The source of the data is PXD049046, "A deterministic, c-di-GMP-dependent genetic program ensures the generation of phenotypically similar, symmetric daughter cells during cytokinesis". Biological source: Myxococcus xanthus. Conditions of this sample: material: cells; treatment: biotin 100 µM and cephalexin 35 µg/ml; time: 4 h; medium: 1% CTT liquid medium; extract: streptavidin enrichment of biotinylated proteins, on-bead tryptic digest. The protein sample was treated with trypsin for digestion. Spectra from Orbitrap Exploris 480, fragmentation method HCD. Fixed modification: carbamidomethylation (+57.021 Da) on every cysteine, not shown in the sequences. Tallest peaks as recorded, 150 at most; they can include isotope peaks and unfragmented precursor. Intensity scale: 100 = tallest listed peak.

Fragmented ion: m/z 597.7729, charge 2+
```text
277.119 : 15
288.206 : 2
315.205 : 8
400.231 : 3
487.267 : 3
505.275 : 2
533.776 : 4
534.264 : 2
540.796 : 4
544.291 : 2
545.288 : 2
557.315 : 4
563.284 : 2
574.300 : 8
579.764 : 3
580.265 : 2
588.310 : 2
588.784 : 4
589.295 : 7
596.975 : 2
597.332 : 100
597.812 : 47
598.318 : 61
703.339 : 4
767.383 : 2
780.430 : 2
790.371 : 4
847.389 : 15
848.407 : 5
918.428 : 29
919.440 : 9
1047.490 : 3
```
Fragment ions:
400.23,y4
487.27,y5 +S
574.30,y6 +S
703.34,y7 +E
790.37,y8 +S
847.39,y9 +G
918.43,y10 +A
1047.49,y11 +E
277.12,b2 +FE
Interpretation: FEAGSESSGPAR
Probability: 99%
Could also be: none close
Formula: C49H75N15O20; Precursor error: -0.0 ppm; Bonds covered: 8 of 11; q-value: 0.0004; Taxon: Myxococcus xanthus; Cleavage: one end was not made by the enzyme